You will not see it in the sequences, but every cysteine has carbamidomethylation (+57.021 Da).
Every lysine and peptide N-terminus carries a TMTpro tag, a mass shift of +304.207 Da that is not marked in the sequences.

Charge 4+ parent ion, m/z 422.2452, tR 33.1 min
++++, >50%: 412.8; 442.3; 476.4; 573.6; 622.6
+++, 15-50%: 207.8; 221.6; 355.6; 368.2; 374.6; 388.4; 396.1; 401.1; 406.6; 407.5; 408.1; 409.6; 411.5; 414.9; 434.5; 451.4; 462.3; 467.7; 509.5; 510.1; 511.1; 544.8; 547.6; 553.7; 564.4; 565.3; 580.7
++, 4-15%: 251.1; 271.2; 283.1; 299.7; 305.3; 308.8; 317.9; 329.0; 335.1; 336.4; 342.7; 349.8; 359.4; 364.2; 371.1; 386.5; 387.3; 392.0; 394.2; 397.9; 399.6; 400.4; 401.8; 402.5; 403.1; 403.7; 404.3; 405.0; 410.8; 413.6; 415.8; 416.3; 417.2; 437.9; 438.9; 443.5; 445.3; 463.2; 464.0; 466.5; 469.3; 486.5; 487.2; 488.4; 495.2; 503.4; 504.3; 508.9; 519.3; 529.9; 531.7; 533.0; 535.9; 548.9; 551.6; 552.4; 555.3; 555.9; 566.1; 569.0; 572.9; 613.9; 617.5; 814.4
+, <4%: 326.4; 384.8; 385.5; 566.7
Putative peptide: HVGTDHLGNK
Match probability: 99%
Formula: C61[13C]14H122N18[15N]4O21; Intensity explained: 38%; Cleavages seen: 8 of 9; Order not shown by the fragments: T4-D5
Annotation: 476.4 -> b6^2, 573.6 -> y8^2, 622.6 -> y3, 442.3 -> b1, 412.8 -> b9^3, 374.6 -> b8^3, 451.4 -> y1, 221.6 -> b1^2, 565.3 -> y2, 544.8 -> y7^2, 408.1 -> b5^2, 271.2 -> b2^2, 443.5 -> b1 M+1, 814.4 -> b5

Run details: Species of origin: Mus musculus. Sample conditions: material: retina; mixed conditions: nine mouse strains at 4, 12 and 18 months, both sexes, plus pooled carrier channel. Digestion protease: trypsin. Run on Orbitrap Eclipse, fragmented with CID. Fragment tolerance: 0.5 m/z.